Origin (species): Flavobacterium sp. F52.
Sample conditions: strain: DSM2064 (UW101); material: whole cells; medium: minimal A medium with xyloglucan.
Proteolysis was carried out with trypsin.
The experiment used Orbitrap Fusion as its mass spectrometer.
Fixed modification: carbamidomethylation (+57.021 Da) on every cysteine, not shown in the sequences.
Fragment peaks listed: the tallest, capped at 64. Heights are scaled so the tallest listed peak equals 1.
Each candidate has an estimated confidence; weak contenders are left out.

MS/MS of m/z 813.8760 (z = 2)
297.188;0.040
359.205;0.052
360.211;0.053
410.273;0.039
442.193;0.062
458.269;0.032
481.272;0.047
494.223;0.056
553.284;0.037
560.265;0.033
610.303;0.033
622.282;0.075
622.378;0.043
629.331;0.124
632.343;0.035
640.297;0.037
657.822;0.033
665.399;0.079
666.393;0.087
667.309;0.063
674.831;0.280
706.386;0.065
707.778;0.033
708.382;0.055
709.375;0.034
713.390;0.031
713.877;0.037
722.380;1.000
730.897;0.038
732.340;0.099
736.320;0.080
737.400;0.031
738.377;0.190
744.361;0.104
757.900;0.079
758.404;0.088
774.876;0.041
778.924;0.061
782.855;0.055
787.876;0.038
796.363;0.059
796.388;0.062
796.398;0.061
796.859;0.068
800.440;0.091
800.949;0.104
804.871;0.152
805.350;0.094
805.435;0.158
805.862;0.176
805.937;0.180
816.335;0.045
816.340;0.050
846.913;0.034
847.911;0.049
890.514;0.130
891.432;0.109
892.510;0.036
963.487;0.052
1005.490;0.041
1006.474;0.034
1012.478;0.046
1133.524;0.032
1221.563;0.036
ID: YDKSQNFDGNVSPR, 0.99
Modified residues: none; Monoisotopic mass: 1625.7434 Da; Bonds covered: 9 of 13; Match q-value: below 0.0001; Measured neutral mass: 1625.737 Da; Stretches of unproven order: K3-S4, G9-N10, S12-R14
Peaks accounted for:
297.188;0.040 n/a
359.205;0.052 y3
360.211;0.053 n/a
410.273;0.039 n/a
442.193;0.062 b7++
458.269;0.032 y4
481.272;0.047 n/a
494.223;0.056 b4
553.284;0.037 n/a
560.265;0.033 n/a
610.303;0.033 n/a
622.282;0.075 b5
622.378;0.043 n/a
629.331;0.124 y6
632.343;0.035 n/a
640.297;0.037 n/a
657.822;0.033 n/a
665.399;0.079 n/a
666.393;0.087 n/a
667.309;0.063 n/a
674.831;0.280 y12++
706.386;0.065 n/a
707.778;0.033 n/a
708.382;0.055 n/a
709.375;0.034 n/a
713.390;0.031 n/a
713.877;0.037 n/a
722.380;1.000 n/a
730.897;0.038 n/a
732.340;0.099 y13++
736.320;0.080 b6
737.400;0.031 n/a
738.377;0.190 n/a
744.361;0.104 y7
757.900;0.079 n/a
758.404;0.088 n/a
774.876;0.041 n/a
778.924;0.061 n/a
782.855;0.055 n/a
787.876;0.038 n/a
796.363;0.059 n/a
796.388;0.062 n/a
796.398;0.061 n/a
796.859;0.068 n/a
800.440;0.091 n/a
800.949;0.104 n/a
804.871;0.152 p-H2O++
805.350;0.094 p-NH3++
805.435;0.158 n/a
805.862;0.176 n/a
805.937;0.180 n/a
816.335;0.045 n/a
816.340;0.050 n/a
846.913;0.034 n/a
847.911;0.049 n/a
890.514;0.130 n/a
891.432;0.109 y8
892.510;0.036 n/a
963.487;0.052 n/a
1005.490;0.041 y9
1006.474;0.034 n/a
1012.478;0.046 n/a
1133.524;0.032 y10
1221.563;0.036 n/a